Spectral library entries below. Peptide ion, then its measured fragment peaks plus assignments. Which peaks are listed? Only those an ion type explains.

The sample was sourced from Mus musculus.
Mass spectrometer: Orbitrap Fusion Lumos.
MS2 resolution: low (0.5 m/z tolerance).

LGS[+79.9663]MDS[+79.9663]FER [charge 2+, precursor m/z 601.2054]
(143.07 283) = a2
(171.10 317) = b2
(175.09 653) = y1
(240.10 319) = b3-H3PO4
(338.31 187) = b3
(371.29 177) = b4-H3PO4
(451.28 303) = y3
(520.25 466) = y4-H3PO4
(566.22 187) = b5-H2O
(618.34 309) = y4
(635.31 999) = y5-H3PO4
(636.25 350) = y5-H3PO4 isotope
(766.39 264) = y6-H3PO4
(990.49 229) = y8-H3PO4
(991.46 179) = y8-H3PO4 isotope
Match confidence: confident, 99%